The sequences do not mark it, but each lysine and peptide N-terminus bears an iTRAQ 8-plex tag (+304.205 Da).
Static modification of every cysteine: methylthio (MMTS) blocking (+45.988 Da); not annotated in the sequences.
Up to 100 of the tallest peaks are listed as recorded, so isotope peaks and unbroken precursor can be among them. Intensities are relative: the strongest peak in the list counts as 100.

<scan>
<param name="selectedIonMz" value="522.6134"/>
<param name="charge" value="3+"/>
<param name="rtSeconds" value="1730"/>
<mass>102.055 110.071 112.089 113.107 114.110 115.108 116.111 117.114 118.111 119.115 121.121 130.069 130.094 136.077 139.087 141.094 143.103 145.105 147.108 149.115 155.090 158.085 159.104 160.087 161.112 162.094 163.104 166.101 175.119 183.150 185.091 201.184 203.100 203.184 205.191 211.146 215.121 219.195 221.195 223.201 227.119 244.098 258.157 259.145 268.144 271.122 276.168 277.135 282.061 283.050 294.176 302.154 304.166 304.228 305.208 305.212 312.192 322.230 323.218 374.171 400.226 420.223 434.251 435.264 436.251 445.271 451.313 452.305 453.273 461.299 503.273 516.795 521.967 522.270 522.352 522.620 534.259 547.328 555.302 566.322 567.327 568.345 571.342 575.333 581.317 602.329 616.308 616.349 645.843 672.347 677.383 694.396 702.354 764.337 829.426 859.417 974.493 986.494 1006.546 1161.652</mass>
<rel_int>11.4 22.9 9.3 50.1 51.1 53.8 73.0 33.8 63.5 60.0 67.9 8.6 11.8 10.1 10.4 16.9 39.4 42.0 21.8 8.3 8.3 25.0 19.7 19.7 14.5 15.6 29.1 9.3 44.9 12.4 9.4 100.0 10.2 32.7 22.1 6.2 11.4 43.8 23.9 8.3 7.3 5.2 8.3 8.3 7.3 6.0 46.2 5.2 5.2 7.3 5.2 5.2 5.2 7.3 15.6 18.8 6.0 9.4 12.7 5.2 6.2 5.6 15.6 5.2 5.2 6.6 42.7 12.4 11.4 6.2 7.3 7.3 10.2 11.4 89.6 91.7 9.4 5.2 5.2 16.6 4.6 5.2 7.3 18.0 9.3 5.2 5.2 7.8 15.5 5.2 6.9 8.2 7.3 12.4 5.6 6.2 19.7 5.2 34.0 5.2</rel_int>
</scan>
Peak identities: y1 = 175.12, y2 = 276.17, y4 = 534.26, y6 = 764.34, y8 = 974.49, b1 = 436.25, b6^2 = 516.80, b7^2 = 581.32, b8^2 = 645.84, y2-18 = 258.16, y2-17 = 259.15, y7-18 = 859.42, b2-17 = 575.33, imm E = 102.06, intact tag = 305.21, reporter = 113.11, reporter = 114.11, reporter = 115.11, reporter = 116.11, reporter = 117.11, reporter = 118.11, reporter = 119.12, reporter = 121.12
Interpretation: MRPLTEEETR, 99%
PTMs: only the fixed ones
Theoretical neutral mass: 1564.8186 Da
Precursor error: -0.1 ppm
Taxon: Homo sapiens
Order not fixed by the main ion series: P3-L4, T5-E6

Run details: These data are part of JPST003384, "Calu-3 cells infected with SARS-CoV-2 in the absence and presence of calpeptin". The biological material was derived from Homo sapiens. Sample details: strain: Calu-3; material: cells. The digestion used trypsin. Note that the instrument was TripleTOF 5600.